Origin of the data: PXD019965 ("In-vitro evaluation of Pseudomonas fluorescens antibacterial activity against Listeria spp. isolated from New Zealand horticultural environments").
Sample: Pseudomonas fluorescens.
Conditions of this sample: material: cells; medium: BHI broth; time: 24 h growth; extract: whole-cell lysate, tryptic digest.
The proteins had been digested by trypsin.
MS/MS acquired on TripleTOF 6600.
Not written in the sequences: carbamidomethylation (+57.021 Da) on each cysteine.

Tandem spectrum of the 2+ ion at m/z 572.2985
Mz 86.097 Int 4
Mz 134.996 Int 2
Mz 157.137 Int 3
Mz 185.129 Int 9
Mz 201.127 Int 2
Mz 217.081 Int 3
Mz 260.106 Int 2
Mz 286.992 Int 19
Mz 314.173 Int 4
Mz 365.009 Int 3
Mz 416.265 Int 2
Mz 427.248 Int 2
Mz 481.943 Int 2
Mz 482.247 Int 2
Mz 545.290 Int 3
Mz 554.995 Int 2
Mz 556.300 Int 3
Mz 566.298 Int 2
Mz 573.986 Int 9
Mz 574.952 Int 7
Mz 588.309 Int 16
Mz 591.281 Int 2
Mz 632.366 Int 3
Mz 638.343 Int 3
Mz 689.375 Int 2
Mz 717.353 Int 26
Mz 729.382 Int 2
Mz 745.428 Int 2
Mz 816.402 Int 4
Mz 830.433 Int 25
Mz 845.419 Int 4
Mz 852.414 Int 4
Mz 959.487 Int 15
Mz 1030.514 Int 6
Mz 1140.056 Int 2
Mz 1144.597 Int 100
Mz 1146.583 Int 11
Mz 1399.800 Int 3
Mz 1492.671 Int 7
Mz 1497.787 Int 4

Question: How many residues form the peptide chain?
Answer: A total of 10 residues.

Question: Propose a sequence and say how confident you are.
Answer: LAELEGDLQR (highly likely, 90%)

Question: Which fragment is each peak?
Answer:
86.097	immonium L/I
157.137	a2
185.129	b2
314.173	b3
416.265	y3
427.248	b4
556.300	b5
588.309	y5
717.353	y6
830.433	y7
959.487	y8
1030.514	y9

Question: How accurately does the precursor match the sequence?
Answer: -9.4 ppm, based on a calculated m/z of 572.3039.

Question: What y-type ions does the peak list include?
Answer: y3, y5, y6, y7, y8 and y9.

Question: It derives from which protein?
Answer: Peptide chain release factor 1 (prfA, C3KDC6), residues 91 to 100.

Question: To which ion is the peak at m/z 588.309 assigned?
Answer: Assignment for m/z 588.309: y5, i.e. the last 5 residues (GDLQR), charge 1+.